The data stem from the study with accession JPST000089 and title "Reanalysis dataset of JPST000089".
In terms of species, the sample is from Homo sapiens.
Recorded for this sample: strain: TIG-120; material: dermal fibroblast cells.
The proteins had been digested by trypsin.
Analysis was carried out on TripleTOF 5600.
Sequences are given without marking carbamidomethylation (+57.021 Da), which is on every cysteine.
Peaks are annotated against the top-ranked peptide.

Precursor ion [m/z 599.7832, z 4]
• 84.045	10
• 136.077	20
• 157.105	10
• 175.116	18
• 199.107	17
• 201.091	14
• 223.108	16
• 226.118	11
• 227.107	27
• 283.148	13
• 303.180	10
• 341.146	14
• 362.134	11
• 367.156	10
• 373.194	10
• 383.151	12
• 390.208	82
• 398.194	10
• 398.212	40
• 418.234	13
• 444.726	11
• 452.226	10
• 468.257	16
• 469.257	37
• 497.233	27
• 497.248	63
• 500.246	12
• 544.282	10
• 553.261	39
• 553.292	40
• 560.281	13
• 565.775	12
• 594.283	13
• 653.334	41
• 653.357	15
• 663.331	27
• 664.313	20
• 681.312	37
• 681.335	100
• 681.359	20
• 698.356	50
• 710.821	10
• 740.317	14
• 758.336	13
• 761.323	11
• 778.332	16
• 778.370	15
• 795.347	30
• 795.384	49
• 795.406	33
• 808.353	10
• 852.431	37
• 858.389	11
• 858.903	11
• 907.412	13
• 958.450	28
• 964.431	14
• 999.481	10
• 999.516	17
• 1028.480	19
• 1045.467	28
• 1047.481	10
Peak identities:
* 175.116 = y1
* 303.180 = y2
* 390.208 = y3
* 795.384 = y6
* 398.194 = y6²⁺
* 958.450 = y7
* 1045.467 = y8
* 497.248 = b5
* 681.335 = b7
* 778.370 = b8
* 907.412 = b9
* 964.431 = b10
* 858.389 = b17²⁺
* 1047.481 = b20²⁺
* 663.331 = b7-H2O
* 664.313 = b7-NH3
* 710.821 = b15-H2O²⁺
* 469.257 = a5
* 341.146 = int(PGGE)
* 84.045 = imm. E-H2O
* 136.077 = imm. Y
Proposed sequence: RPGGEPSPEGTTGQSYNQYSQR 99%
Theoretical neutral mass: 2395.0789 Da
Precursor error: +10.3 ppm
Explained intensity: 43%
Backbone bonds with an ion: 12 of 21
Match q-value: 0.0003
Protein match: Fibronectin (FN1, P02751)
Location: 2426-2447
Organism: Homo sapiens